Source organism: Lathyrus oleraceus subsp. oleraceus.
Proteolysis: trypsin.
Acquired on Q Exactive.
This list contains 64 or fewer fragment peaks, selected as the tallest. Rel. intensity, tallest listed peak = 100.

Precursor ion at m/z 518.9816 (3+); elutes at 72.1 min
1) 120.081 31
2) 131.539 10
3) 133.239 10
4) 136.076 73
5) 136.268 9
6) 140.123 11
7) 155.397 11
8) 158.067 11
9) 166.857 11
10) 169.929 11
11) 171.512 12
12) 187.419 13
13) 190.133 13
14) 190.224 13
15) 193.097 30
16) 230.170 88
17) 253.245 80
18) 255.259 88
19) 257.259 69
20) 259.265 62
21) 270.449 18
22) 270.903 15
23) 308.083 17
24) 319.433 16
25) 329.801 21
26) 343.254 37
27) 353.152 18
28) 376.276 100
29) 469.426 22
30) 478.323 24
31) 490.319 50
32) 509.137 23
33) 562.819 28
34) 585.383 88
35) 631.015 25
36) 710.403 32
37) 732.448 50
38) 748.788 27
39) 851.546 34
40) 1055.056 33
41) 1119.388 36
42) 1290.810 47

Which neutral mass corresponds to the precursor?
1553.923 Da, where the mass equals 3 times (m/z − 1.00728).

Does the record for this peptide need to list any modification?
Yes. Reportable: a TMT 6/10/11-plex tag on the N-terminus and a TMT 6/10/11-plex tag on K9.

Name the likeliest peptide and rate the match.
(+229.16)-IIEFLGYNK(+229.16)
Estimated probability: 99%

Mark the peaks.
ion	m/z
imm(F)	120.081
imm(Y)	136.076
tag ion	230.170
b(1)	343.254
y(1)	376.276
y(2)	490.319
b(3)	585.383
y(4)	710.403
b(4)	732.448

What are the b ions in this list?
b1, b3 and b4.

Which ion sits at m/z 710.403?
You are looking at y(4) at m/z 710.403, which corresponds to the last 4 residues (GYNK), charge 1+.

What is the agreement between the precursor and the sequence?
From the calculated m/z, 518.9814, an error of +0.4 ppm follows.